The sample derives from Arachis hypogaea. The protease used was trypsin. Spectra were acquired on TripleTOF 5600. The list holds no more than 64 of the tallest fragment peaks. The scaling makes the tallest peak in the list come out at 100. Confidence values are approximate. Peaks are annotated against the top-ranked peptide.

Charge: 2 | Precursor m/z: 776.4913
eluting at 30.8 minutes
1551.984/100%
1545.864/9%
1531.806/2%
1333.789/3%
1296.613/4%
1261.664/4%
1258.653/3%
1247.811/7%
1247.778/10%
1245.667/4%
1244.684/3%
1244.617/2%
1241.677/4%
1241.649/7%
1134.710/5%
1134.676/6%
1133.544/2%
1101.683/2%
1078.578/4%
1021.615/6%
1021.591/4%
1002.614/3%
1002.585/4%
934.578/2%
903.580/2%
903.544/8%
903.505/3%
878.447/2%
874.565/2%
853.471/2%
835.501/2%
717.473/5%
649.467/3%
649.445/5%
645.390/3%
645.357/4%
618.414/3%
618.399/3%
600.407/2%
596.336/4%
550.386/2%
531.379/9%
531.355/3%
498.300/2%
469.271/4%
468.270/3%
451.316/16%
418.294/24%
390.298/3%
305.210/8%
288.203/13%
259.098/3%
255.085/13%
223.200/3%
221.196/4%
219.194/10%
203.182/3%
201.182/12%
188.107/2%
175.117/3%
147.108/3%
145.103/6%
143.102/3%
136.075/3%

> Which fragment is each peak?
451.316 y1, 550.386 y2, 649.445 y3, 934.578 y6, 1021.615 y7, 1134.710 y8, 418.294 b1, 531.379 b2, 618.414 b3, 717.473 b4, 903.544 b6, 1002.614 b7, 1101.683 b8, 600.407 b3-18, 390.298 a1, 1551.984 prec, 305.210 tag ion

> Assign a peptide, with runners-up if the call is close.
[iTRAQ8plex]-LISVADVVK[iTRAQ8plex]
P(correct): 0.99

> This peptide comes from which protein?
phosphoglucomutase (alpha-D-glucose-1,6-bisphosphate-dependent) (DS421_19g675230, A0A6B9VF09), residues 477 to 485; it is shared, with other genes numbering 6.

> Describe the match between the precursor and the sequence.
Theory gives m/z 776.5001; the error is then -11.4 ppm.